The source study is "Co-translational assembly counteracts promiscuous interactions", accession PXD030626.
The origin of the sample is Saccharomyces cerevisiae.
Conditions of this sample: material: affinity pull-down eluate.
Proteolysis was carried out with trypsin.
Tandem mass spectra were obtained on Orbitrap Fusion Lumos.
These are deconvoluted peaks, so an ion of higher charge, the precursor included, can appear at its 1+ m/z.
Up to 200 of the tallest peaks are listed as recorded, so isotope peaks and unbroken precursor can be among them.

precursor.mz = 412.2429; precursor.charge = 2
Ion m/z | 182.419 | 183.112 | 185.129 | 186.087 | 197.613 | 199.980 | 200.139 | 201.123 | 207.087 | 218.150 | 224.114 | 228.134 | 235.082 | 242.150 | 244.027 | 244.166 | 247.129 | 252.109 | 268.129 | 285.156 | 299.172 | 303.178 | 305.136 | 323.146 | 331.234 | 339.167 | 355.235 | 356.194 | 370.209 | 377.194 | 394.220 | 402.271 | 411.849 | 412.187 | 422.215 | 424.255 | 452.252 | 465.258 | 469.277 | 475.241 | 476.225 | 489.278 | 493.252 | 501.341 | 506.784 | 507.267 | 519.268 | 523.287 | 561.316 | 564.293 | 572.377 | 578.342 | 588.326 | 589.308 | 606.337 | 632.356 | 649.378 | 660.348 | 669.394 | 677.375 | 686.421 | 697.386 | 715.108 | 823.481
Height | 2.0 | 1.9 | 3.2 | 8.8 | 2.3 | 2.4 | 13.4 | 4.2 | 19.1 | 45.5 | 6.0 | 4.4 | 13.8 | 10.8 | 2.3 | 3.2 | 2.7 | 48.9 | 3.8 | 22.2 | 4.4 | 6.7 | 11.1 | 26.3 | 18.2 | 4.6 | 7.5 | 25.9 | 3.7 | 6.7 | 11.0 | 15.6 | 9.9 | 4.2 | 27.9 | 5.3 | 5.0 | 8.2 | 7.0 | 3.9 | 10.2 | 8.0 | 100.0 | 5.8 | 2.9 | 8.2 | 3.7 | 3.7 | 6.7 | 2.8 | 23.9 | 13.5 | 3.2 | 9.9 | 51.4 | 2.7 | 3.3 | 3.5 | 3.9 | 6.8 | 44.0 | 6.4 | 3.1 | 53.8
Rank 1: HNAVALAK - very high, 99%
Modified residues: none
Error: +0.1 ppm
Cleavages seen: 7 of 7
Protein match: Methionine--tRNA ligase, cytoplasmic (MES1, P00958)
Matched peaks: 185.129: int(AL); 186.087: int(NA); 200.139: y2-H2O; 201.123: y2-NH3; 218.150: y2; 224.114: a2; 235.082: b2-NH3; 242.150: int(AVA); 247.129: b5(2+); 252.109: b2; 285.156: int(NAV); 305.136: b3-H2O; 323.146: b3; 331.234: y3; 355.235: int(AVAL); 356.194: int(NAVA); 394.220: a4; 402.271: y4; 422.215: b4; 465.258: a5; 475.241: b5-H2O; 476.225: b5-NH3; 493.252: b5; 501.341: y5; 572.377: y6; 578.342: a6; 588.326: b6-H2O; 589.308: b6-NH3; 606.337: b6; 649.378: a7; 660.348: b7-NH3; 669.394: y7-NH3; 677.375: b7; 686.421: y7; 823.481: parent